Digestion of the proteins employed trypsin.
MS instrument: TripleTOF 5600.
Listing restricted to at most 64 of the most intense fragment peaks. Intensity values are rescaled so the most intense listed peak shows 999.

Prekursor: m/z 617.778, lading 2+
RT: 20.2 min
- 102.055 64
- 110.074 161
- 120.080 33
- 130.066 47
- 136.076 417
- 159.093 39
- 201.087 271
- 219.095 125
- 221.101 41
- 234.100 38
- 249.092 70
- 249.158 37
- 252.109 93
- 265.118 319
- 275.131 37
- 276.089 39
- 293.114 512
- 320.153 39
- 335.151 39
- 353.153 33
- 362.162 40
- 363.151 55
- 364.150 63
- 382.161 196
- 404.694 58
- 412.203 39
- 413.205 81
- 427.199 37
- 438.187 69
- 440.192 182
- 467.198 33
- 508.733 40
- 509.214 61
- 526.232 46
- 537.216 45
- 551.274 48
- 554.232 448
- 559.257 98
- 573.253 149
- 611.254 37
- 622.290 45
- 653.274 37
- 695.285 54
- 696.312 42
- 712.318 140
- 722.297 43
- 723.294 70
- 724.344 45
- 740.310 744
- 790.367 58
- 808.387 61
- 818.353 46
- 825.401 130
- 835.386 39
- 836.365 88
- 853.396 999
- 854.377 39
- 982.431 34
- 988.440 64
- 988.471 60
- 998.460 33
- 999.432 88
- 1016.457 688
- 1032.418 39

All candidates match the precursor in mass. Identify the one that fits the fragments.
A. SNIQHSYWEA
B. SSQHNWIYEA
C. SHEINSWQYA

Answer B: SSQHNWIYEA.

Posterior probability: 99%
Explained peaks: 102.055 is imm(E); 110.074 is imm(H); 136.076 is imm(Y); 159.093 is imm(W); 201.087 is y2-H2O; 219.095 is y2; 252.109 is int HN; 265.118 is int YE-CO; 275.131 is a3; 293.114 is int YE; 364.150 is y3-H2O; 382.161 is y3; 427.199 is b7 2+; 438.187 is int HNW; 440.192 is b4; 467.198 is int SQHN; 508.733 is b8 2+; 551.274 is int HNWI; 554.232 is b5; 573.253 is b9 2+; 712.318 is a6; 722.297 is b6-H2O; 740.310 is b6; 825.401 is a7; 835.386 is b7-H2O; 836.365 is b7-NH3; 853.396 is b7; 999.432 is b8-NH3; 1016.457 is b8